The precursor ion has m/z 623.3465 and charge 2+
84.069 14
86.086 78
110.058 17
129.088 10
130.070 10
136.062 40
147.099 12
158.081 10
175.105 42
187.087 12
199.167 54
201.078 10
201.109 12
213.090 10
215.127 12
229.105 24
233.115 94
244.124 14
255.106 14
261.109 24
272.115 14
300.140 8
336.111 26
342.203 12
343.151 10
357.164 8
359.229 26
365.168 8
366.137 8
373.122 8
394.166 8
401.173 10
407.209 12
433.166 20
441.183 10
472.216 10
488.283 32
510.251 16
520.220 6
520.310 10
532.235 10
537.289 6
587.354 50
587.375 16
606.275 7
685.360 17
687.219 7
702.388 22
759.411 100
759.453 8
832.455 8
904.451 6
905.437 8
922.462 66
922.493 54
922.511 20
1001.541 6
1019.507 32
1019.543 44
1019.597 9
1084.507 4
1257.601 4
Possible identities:
1. LIPYGDVEALR (99%)
Bond coverage: 6 of 10 | Species: Bacillus subtilis | Neutral mass: 1244.678 Da
Matched peaks:
- 488.28: y4
- 587.35: y5
- 685.36: y6-NH3
- 702.39: y6
- 759.41: y7
- 904.45: y8-H2O
- 905.44: y8-NH3
- 922.46: y8
- 1019.51: y9

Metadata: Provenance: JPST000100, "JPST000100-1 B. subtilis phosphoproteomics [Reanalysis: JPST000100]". Species of origin: Bacillus subtilis. Sample details: extract: phosphopeptide enrichment. Digestion protease: trypsin. Instrument of acquisition: TripleTOF 5600.